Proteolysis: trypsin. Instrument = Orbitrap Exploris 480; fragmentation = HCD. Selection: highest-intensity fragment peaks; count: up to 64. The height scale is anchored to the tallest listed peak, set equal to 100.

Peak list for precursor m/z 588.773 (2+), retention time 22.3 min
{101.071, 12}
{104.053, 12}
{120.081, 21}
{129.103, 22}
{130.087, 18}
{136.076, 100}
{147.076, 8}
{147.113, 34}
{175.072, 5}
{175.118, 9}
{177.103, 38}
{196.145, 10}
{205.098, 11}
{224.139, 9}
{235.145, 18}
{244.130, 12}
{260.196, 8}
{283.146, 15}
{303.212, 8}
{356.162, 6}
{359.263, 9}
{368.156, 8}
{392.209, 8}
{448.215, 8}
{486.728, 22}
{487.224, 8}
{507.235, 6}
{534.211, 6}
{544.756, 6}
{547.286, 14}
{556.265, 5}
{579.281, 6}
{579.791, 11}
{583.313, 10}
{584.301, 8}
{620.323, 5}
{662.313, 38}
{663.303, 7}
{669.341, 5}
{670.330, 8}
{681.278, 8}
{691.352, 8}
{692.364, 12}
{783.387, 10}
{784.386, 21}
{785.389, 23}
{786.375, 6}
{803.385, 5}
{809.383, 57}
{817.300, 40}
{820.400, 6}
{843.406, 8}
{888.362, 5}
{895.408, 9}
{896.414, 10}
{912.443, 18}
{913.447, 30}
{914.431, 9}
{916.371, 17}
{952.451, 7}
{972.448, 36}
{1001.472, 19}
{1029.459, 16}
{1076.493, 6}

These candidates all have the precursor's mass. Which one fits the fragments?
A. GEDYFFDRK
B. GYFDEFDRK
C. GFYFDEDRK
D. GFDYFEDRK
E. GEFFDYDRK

Which one? C, GFYFDEDRK.

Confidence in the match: high, 99%
Assigned peaks:
120.08  imm. F
129.10  y1-H2O
130.09  y1-NH3
136.08  imm. Y
147.11  y1
177.10  a2
205.10  b2
303.21  y2
486.73  y7++
547.29  y4
662.31  y5
809.38  y6
972.45  y7